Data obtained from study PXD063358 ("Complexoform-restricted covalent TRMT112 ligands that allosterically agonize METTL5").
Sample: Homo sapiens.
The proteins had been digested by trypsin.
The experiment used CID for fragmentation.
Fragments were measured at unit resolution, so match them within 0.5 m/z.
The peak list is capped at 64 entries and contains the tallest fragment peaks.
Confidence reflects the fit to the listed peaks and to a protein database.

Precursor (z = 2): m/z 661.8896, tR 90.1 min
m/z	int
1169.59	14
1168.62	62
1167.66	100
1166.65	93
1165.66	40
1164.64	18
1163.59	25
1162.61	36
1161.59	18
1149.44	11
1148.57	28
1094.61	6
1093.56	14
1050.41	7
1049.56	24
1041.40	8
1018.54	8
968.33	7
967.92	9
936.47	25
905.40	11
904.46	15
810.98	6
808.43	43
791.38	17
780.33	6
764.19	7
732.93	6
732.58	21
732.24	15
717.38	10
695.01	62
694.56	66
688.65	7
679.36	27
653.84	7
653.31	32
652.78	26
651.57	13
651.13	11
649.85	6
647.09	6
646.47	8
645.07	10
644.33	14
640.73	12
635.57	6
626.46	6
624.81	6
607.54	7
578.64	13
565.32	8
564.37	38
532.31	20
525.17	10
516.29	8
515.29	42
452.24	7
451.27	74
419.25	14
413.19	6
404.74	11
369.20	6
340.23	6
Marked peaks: 369.20 y3-H2O, 419.25 b1, 515.29 y4, 516.29 y4 iso1, 532.31 b2, 626.46 y5-H2O, 644.33 y5, 653.31 parent-H2O²⁺, 679.36 b3, 780.33 a4, 791.38 y6, 808.43 b4, 904.46 y7, 905.40 y7 iso1, 936.47 b5, 1049.56 b6, 1050.41 b6 iso1, 1148.57 b7, 1149.44 b7 iso1
Call: [+304.2071]-NLFEQLVR (very strong, 99%)
Mods: a TMTpro tag on the N-terminus
Elemental formula: C54[13C]7H100N14[15N]2O16
Share of listed intensity explained: 27%
Cleavages seen: 7 of 7
From protein: Rac GTPase-activating protein 1 (RACGAP1, Q9H0H5)
Location: 10-17
Taxon: Homo sapiens
Precursor neutral mass: 1321.765 Da